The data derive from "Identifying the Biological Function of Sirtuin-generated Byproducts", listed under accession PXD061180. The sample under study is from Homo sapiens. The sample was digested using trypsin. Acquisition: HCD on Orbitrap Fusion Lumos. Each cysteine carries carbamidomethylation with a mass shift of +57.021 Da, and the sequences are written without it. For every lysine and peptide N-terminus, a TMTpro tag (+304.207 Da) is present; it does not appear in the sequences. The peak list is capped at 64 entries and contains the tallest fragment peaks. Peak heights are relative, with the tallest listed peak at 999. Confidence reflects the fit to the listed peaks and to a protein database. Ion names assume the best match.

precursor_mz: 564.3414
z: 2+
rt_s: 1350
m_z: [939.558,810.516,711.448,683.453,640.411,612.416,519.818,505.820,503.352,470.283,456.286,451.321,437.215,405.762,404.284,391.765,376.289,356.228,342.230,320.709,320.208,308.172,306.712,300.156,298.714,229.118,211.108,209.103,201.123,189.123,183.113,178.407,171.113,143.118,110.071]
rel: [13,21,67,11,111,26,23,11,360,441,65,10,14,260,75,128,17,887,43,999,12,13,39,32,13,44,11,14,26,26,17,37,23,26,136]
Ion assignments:
| m/z | ion |
|---|---|
| 110.071 | immonium H |
| 171.113 | y2-18 |
| 189.123 | y2 |
| 201.123 | internal-VE-28 |
| 209.103 | internal-HA |
| 211.108 | internal-VE-18 |
| 229.118 | internal-VE |
| 300.156 | y3-18 |
| 308.172 | internal-VHA |
| 356.228 | b4^2 |
| 376.289 | a1 |
| 404.284 | b1 |
| 405.762 | b5^2 |
| 437.215 | internal-HAVE |
| 470.283 | b6^2 |
| 503.352 | b2 |
| 519.818 | b7^2 |
| 612.416 | a3 |
| 640.411 | b3 |
| 683.453 | a4 |
| 711.448 | b4 |
| 810.516 | b5 |
| 939.558 | b6 |
Putative peptide: VVHAVEVA
Confidence: 0.99
Calculated monoisotopic mass: 1126.6671 Da | Intensity explained: 65% | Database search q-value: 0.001 | Taxon: Bos taurus | Cleavage: one end was not made by the enzyme